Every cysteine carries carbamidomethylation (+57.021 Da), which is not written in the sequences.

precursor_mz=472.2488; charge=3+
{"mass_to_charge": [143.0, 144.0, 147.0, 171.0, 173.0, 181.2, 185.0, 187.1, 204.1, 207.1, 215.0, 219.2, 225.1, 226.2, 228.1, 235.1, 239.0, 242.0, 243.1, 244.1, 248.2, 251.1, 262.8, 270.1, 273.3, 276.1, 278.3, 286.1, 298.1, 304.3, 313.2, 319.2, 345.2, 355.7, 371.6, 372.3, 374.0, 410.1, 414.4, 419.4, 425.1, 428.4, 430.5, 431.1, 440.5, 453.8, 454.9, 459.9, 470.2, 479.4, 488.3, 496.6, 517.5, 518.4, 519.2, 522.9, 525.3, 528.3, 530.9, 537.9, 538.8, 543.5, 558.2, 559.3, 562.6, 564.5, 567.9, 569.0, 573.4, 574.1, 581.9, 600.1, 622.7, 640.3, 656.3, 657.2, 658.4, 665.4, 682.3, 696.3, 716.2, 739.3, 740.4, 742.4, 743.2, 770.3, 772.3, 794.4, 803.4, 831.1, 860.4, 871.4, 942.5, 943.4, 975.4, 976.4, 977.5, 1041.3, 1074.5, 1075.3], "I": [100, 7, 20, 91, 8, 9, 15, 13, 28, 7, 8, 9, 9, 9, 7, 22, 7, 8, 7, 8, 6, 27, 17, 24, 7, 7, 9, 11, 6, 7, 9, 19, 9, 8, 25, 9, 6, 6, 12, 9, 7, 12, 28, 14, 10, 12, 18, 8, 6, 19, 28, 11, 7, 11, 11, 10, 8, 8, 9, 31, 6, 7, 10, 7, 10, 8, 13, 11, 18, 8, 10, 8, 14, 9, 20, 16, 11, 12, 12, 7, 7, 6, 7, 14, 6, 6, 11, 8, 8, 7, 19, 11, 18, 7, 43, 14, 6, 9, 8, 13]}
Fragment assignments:
147.0 → y1 +K
204.1 → y2 +G
319.2 → y3 +N[+0.9840]
519.2 → y5 +TV
656.3 → y6 +H
803.4 → y7 +F
860.4 → y8 +G
975.4 → y9 +D
488.3 → y9 2+
1074.5 → y10 +V
537.9 → y10 2+
573.4 → y11 2+ +A
622.7 → y12 2+ +V
171.0 → b2 +AV
270.1 → b3 +V
187.1 → y2-NH3
143.0 → a2
313.2 → a4
976.4 → y9 iso1
Call: AVVAVDGFHTVN[+0.9840]GK
How sure: 98%
Modified residues: deamidation on N12
Monoisotopic mass: 1413.7252 Da
Matched intensity: 39%
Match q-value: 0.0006
Organism: Filifactor alocis
Observed mass: 1413.725 Da

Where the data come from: In terms of species, the sample is from Filifactor alocis. Conditions of this sample: material: cells; medium: fastidious anaerobe agar; time: 3 days; extract: tryptic digest (PreOmics iST). Digestion protease: trypsin. These are HCD spectra acquired on Orbitrap Fusion. Fragment masses are of low resolution, good to about 0.5 m/z.